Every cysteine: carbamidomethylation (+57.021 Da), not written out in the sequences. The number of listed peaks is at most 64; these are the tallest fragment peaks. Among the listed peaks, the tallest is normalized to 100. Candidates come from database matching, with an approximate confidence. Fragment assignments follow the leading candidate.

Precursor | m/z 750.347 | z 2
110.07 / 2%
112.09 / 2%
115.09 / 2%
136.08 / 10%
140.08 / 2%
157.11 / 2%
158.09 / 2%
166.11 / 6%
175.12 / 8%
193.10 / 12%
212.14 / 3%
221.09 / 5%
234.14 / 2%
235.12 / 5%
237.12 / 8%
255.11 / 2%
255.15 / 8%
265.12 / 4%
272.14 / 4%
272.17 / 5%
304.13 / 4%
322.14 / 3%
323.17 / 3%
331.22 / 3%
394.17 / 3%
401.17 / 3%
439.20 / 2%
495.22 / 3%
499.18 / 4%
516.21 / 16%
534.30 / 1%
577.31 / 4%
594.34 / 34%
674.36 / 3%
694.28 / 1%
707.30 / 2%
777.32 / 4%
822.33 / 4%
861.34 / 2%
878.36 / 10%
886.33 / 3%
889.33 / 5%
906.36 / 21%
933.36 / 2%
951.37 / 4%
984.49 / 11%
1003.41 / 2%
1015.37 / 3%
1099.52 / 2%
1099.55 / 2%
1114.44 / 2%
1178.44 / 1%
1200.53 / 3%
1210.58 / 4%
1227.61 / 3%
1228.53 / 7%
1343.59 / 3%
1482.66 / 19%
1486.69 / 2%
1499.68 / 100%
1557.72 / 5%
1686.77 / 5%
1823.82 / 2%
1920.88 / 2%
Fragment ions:
175.12,y1 +R
272.17,y2 +P
594.34,y5 +PPQ
984.49,y8 +FNE
1099.52,y9 +D
1343.59,y11 +DE
272.14,b2 +RD
401.17,b3 +E
516.21,b4 +D
777.32,b6 +FN
906.36,b7 +E
1003.41,b8 +P
157.11,y1-H2O
158.09,y1-NH3
255.15,y2-NH3
577.31,y5-NH3
255.11,b2-NH3
499.18,b4-NH3
889.33,b7-NH3
878.36,a7
1499.68,parent
323.17,int(PPQ)
112.09,imm. R-NH3
Matches:
#1 RDEDFNEPPQPR (confidence 99%)
PTMs: none
Molecular formula: C63H94N20O23
Explained intensity: 61%
Bonds covered: 9 of 11
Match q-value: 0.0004
Order not fixed by the main ion series: F5-N6, P9-Q10

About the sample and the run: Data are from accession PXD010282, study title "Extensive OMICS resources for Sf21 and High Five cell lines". Species in the dataset: Spodoptera frugiperda and Trichoplusia ni. Proteolytic enzyme: trypsin. Multiply charged fragments may be listed at their singly charged m/z, since the data were charge-deconvoluted.